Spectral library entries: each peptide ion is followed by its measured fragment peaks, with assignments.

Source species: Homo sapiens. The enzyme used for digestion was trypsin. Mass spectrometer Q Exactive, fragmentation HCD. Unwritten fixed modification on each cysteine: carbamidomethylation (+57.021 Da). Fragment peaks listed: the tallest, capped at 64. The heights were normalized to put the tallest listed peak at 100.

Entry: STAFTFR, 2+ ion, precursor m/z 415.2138
[752.370,3],
[742.384,4] "y6",
[724.376,1] "y6-18",
[641.339,100] "y5",
[629.372,10],
[624.312,2] "y5-17",
[623.328,3] "y5-18",
[606.299,1],
[597.314,2],
[570.302,60] "y4",
[553.274,3] "y4-17",
[552.292,4] "y4-18",
[526.274,2],
[516.288,9],
[423.234,28] "y3",
[406.208,8] "p-18(2+)",
[405.224,1] "y3-18",
[391.202,1],
[388.198,1],
[382.708,2],
[379.207,1],
[322.187,7] "y2",
[320.160,3] "internal-TAF",
[312.169,2] "y5-18(2+)",
[305.160,7] "y2-17",
[302.151,3] "internal-TAF-18",
[285.655,1] "y4(2+)",
[284.143,2],
[284.124,2],
[276.650,2] "y4-18(2+)",
[260.124,1] "b3",
[249.123,4] "internal-FT",
[242.113,15] "b3-18",
[231.115,2],
[230.113,2],
[221.128,3] "internal-FT-28",
[219.113,3] "internal-AF",
[214.118,3],
[213.087,2],
[212.103,1],
[207.805,2],
[201.123,3],
[197.092,3],
[191.118,6] "internal-AF-28",
[190.097,2],
[189.087,18] "b2",
[183.076,1],
[175.119,16] "y1",
[173.128,10],
[173.092,5] "internal-TA",
[171.076,33] "b2-18",
[161.092,29] "a2",
[158.092,3] "y1-17",
[155.081,3] "internal-TA-18",
[145.097,7] "internal-TA-28",
[145.061,1],
[143.081,26],
[136.076,2],
[129.102,3],
[120.081,17] "imm(F)",
[116.071,40],
[115.087,2],
[112.087,1] "imm(R-17)",
[101.071,2]
Assignment confidence: firm